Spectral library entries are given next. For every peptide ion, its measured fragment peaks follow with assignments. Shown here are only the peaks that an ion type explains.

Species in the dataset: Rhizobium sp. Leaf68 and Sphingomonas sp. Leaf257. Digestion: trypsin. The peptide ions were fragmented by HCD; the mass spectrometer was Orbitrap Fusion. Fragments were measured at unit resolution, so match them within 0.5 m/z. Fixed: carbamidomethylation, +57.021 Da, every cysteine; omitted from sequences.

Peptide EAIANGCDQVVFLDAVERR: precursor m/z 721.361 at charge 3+
120.11;4 = imm. F
173.15;14 = a2
175.09;6 = y1
183.06;12 = b2-H2O
201.09;37 = b2
296.17;20 = b3-H2O
314.18;12 = b3
315.80;5 = y5++
331.22;7 = y2
367.20;5 = b4-H2O
385.28;6 = b4
503.39;7 = y8++
552.99;5 = y9++
602.55;11 = y10++
630.41;18 = y5
631.42;6 = y5 M+1
657.59;8 = y11-H2O++
666.51;36 = y11++
724.07;26 = y12++
802.51;4 = b15++
803.78;11 = y13++
832.66;78 = y14++
889.60;76 = y15++
916.65;22 = b17++
925.14;100 = y16++
981.62;12 = y17++
988.60;4 = y8-NH3
Chance of being right: 0.99

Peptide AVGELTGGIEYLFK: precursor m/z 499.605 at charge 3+
120.12;29 = imm. F
129.07;19 = y1-H2O
130.11;22 = y1-NH3
136.12;17 = imm. Y
143.10;100 = a2
147.01;45 = y1
171.09;36 = b2
228.13;15 = b3
277.11;19 = y2-NH3
294.18;61 = y2
305.73;11 = b7-H2O++
357.10;19 = b4
407.27;23 = y3
470.36;10 = b5
570.33;45 = y4
681.39;17 = y5-H2O
685.38;13 = b8
699.36;87 = y5
700.35;20 = y5 M+1
812.54;13 = y6
926.56;31 = y8
1027.68;11 = y9
Chance of being right: 0.99